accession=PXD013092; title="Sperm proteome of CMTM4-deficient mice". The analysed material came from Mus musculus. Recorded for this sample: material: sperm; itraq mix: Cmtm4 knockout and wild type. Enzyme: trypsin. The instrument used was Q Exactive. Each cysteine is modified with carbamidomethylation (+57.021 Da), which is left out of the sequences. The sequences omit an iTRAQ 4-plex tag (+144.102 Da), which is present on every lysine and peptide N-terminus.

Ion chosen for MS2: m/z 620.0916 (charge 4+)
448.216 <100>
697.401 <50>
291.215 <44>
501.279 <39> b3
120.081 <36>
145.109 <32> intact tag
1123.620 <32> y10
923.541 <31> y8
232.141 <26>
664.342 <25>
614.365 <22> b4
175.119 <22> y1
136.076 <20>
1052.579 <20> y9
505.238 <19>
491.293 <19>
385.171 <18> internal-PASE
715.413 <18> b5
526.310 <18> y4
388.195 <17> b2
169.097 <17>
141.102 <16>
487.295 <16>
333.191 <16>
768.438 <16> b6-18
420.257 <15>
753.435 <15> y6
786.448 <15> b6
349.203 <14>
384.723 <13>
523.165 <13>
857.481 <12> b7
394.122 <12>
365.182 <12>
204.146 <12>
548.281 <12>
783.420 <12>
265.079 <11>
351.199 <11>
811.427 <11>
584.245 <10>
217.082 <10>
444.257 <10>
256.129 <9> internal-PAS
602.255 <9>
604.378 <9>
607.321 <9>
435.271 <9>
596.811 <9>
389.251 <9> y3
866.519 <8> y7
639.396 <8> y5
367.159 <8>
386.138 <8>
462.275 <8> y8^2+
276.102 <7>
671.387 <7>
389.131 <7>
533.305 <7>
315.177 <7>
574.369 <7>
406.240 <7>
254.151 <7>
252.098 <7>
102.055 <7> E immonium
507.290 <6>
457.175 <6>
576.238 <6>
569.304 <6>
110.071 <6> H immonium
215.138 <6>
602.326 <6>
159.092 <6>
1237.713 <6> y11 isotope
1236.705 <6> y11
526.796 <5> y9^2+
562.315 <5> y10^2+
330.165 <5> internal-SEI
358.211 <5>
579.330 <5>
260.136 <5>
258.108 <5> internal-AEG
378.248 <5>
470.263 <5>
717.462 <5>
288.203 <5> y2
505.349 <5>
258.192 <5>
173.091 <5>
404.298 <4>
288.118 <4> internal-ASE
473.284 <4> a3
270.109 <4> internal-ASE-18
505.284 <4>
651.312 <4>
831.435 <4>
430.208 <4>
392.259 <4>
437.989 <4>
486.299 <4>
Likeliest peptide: QDLLTAAPASEIAEGLNLHTIR - high, 95%
PTMs: only the fixed ones | Calculated mass: 2476.3407 Da | Error: -1.4 ppm | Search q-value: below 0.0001 | Protein: ADP-ribosylation factor-like protein 3 (Arl3, Q9WUL7) | Organism: Mus musculus | Precursor neutral mass: 2476.337 Da | Residues the ladder does not order: Q1-D2, P8-E11